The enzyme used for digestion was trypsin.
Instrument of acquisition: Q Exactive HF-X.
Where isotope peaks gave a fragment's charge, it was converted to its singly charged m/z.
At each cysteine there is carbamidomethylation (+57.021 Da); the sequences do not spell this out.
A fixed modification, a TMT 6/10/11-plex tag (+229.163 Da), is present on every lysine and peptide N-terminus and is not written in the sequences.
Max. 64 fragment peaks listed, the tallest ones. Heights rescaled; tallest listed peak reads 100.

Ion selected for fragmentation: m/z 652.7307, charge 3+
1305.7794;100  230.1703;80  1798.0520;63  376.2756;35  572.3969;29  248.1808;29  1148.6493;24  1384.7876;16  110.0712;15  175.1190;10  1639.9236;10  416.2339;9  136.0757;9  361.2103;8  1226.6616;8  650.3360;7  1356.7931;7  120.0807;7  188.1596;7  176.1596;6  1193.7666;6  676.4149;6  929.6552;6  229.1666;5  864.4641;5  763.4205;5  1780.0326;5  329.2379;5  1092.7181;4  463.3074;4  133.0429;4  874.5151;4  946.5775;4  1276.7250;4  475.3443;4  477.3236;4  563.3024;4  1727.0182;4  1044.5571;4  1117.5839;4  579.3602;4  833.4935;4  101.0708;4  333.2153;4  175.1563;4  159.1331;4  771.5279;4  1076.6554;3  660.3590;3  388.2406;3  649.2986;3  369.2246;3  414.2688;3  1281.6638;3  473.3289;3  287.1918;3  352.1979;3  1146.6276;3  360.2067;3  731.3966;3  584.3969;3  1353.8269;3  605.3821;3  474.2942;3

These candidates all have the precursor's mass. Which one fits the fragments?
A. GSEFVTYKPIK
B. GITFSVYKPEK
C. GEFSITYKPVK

C. Count the b and y ions that match: 3 for A, 2 for B and 13 for C.

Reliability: 0.99
Annotated peaks: 120.0807: immonium F | 136.0757: immonium Y | 230.1703: whole tag | 287.1918: b1 | 376.2756: y1 | 388.2406: a2 | 416.2339: b2 | 475.3443: y2 | 563.3024: b3 | 572.3969: y3 | 650.3360: b4 | 763.4205: b5 | 864.4641: b6 | 929.6552: y4 | 1092.7181: y5 | 1193.7666: y6 | 1356.7931: a8 | 1384.7876: b8